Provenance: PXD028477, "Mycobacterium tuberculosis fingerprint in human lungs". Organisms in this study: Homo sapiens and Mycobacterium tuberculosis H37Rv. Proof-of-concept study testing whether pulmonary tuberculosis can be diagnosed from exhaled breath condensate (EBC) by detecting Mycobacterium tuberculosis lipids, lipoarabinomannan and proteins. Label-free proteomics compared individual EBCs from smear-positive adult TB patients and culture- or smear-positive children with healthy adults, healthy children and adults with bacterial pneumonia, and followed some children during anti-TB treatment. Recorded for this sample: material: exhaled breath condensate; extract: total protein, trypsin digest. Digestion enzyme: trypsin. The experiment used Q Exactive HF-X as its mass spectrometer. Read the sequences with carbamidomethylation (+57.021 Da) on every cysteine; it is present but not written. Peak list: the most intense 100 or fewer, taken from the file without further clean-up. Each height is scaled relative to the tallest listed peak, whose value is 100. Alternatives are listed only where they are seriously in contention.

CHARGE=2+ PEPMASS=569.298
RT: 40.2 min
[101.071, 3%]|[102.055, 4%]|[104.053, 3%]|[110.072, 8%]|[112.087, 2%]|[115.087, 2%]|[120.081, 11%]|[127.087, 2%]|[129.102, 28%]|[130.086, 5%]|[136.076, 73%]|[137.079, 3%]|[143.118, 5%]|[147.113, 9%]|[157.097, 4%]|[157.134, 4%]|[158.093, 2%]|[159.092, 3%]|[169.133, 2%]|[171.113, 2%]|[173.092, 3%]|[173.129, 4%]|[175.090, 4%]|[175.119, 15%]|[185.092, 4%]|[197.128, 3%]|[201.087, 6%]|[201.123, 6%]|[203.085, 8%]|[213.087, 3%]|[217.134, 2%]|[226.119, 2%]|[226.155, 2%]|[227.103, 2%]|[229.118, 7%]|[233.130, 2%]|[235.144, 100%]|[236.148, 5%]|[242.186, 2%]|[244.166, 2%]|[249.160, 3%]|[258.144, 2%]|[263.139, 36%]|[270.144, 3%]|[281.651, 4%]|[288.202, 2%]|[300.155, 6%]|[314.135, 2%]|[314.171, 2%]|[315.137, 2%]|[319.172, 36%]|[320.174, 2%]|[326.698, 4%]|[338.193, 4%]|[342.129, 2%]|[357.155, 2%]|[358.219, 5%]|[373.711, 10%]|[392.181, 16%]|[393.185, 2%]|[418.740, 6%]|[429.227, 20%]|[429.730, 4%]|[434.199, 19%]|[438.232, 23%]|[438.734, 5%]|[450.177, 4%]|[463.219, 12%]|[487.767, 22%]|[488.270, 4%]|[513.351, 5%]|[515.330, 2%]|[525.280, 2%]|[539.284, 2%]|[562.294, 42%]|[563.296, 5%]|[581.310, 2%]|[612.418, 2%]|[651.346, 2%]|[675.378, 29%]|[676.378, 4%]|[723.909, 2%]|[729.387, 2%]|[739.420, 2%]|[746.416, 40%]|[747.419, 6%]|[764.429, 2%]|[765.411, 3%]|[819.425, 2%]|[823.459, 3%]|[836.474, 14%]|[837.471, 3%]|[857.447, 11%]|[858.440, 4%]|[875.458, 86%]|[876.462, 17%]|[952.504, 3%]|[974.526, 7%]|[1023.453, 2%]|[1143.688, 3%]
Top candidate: YVEAIKDSGR
Match probability: 0.99
Modifications: none
Formula: C49H80N14O17
Calculated mass: 1136.5826 Da
Intensity explained: 76%
Bond coverage: 8 of 9
Taxon: Bos taurus
Precursor neutral mass: 1136.581 Da
Ion assignments:
* 102.06 = imm(E)
* 112.09 = imm(R-NH3)
* 136.08 = imm(Y)
* 137.08 = imm(Y) iso1
* 158.09 = y1-NH3
* 173.09 = int. EA-CO
* 175.12 = y1
* 201.09 = int. EA
* 201.12 = int. VE-CO
* 229.12 = int. VE
* 235.14 = a2
* 236.15 = a2 iso1
* 242.19 = int. IK
* 263.14 = b2
* 281.65 = y5^2+
* 300.16 = int. VEA
* 314.17 = int. EAI
* 319.17 = y3
* 320.17 = y3 iso1
* 338.19 = y6^2+
* 373.71 = y7^2+
* 392.18 = b3
* 393.19 = b3 iso1
* 429.23 = y8-H2O^2+
* 429.73 = y8-H2O^2+ iso1
* 434.20 = y4
* 438.23 = y8^2+
* 438.73 = y8^2+ iso1
* 463.22 = b4
* 487.77 = y9^2+
* 488.27 = y9^2+ iso1
* 562.29 = y5
* 563.30 = y5 iso1
* 675.38 = y6
* 676.38 = y6 iso1
* 729.39 = y7-NH3
* 746.42 = y7
* 747.42 = y7 iso1
* 819.43 = b7
* 857.45 = y8-H2O
* 875.46 = y8
* 876.46 = y8 iso1
* 974.53 = y9